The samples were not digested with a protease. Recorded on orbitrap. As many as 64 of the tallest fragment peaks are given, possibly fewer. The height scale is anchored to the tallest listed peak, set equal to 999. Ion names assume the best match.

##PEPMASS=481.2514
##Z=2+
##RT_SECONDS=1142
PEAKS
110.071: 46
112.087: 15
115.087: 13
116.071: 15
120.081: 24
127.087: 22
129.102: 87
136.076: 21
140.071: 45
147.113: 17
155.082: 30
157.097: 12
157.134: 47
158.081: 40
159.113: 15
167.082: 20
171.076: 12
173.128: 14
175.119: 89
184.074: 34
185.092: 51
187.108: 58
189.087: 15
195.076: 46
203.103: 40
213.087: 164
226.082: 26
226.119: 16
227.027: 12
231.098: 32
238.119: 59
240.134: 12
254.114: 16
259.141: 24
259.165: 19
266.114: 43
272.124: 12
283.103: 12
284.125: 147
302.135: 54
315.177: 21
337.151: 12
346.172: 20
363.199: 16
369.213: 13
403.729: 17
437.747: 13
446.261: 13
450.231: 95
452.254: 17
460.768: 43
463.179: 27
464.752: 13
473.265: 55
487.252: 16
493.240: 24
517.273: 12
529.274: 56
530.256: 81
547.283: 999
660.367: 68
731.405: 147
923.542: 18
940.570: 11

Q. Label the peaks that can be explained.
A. 175.12 y1 +R | 363.20 y3 +ST | 450.23 y4 +S | 547.28 y5 +P | 660.37 y6 +I | 731.41 y7 +A | 231.10 b2 +ET | 302.14 b3 +A | 259.14 y2-NH3 | 346.17 y3-NH3 | 529.27 y5-H2O | 530.26 y5-NH3 | 213.09 b2-H2O | 284.13 b3-H2O | 203.10 a2 | 157.10 internal-PS-CO | 167.08 internal-PS-H2O | 171.08 internal-ST-H2O | 185.09 internal-PS | 189.09 internal-ST | 254.11 internal-PSS-H2O | 272.12 internal-PSS | 369.21 internal-AIPS | 112.09 imm. R-NH3

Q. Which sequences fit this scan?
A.
- ETAIPSSTR, 99%

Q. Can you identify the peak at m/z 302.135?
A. The signal at m/z 302.135 is annotated b3: the first 3 residues (ETA), charge 1+.

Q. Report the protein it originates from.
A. Serine-protein kinase ATM (ATM, Q13315), residues 2052 to 2060.

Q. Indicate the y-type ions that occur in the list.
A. y1, y3, y4, y5, y6 and y7.

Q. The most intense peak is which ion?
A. The ion y5 gives the peak at m/z 547.283; it corresponds to the last 5 residues (PSSTR), charge 1+.